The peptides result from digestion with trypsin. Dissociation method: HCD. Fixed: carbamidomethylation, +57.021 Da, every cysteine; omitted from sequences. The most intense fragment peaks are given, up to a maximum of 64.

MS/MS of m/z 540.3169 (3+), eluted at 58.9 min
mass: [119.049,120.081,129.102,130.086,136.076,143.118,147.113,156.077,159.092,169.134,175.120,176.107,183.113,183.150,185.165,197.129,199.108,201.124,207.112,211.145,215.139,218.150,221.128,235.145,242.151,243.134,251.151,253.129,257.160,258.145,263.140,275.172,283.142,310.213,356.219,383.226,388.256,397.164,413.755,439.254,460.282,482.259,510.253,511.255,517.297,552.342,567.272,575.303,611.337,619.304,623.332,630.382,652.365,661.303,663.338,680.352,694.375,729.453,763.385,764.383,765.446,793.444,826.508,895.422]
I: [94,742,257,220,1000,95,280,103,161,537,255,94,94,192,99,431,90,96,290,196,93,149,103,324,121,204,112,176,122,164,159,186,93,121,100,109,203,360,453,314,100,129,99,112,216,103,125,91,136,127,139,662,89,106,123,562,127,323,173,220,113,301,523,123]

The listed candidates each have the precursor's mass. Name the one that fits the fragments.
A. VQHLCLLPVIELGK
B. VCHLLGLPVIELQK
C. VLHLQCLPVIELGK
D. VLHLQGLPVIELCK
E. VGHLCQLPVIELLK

Selected: B, VCHLLGLPVIELQK. Ion matches (b and y): 1 for A, 13 for B, 1 for C, 1 for D and 2 for E.

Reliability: 0.99
Ion assignments: {"147.113": "y1 +K", "275.172": "y2 +Q", "388.256": "y3 +L", "517.297": "y4 +E", "630.382": "y5 +I", "729.453": "y6 +V", "826.508": "y7 +P", "413.755": "y7++", "397.164": "b3 +VCH", "510.253": "b4 +L", "623.332": "b5 +L", "680.352": "b6 +G", "793.444": "b7 +L", "129.102": "y1-H2O", "130.086": "y1-NH3", "257.160": "y2-H2O", "258.145": "y2-NH3", "356.219": "y6-H2O++", "482.259": "a4", "652.365": "a6", "765.446": "a7", "310.213": "int LPV", "439.254": "int PVIE", "552.342": "int PVIEL"}